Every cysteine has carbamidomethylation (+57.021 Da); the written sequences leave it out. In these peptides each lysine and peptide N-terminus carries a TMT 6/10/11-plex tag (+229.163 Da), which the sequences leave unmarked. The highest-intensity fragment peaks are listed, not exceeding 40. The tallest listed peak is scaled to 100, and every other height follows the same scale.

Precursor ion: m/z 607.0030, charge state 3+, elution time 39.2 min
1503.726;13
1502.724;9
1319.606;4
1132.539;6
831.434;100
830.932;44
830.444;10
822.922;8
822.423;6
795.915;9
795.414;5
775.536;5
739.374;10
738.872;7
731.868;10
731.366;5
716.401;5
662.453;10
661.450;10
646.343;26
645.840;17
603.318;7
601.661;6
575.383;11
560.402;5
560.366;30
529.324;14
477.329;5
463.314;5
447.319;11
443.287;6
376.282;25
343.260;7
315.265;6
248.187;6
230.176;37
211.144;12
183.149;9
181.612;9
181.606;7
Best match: GGVCLNVGCIPSK (0.99)
PTMs: only the fixed ones | Precursor error: -1.4 ppm | Matched intensity: 16% | Backbone bonds with an ion: 7 of 12 | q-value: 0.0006 | Precursor neutral mass: 1817.987 Da | Cleavage: one end was not made by the enzyme
Ion assignments:
1503.726;13 "none"
1502.724;9 "none"
1319.606;4 "none"
1132.539;6 "none"
831.434;100 "none"
830.932;44 "none"
830.444;10 "b6"
822.922;8 "none"
822.423;6 "none"
795.915;9 "none"
795.414;5 "none"
775.536;5 "none"
739.374;10 "none"
738.872;7 "none"
731.868;10 "none"
731.366;5 "none"
716.401;5 "b5"
662.453;10 "none"
661.450;10 "none"
646.343;26 "none"
645.840;17 "none"
603.318;7 "b4"
601.661;6 "none"
575.383;11 "none"
560.402;5 "none"
560.366;30 "y3"
529.324;14 "none"
477.329;5 "none"
463.314;5 "y2"
447.319;11 "none"
443.287;6 "b3"
376.282;25 "y1"
343.260;7 "none"
315.265;6 "none"
248.187;6 "none"
230.176;37 "none"
211.144;12 "none"
183.149;9 "none"
181.612;9 "none"
181.606;7 "none"

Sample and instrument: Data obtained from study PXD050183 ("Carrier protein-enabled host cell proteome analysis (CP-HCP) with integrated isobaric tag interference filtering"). In terms of species, the sample is from Escherichia coli. Sample conditions: strain: DH5-alpha; material: cell lysate digest; medium: LB broth. Cleaved with trypsin. Fragmentation by HCD; spectra measured on Orbitrap Fusion.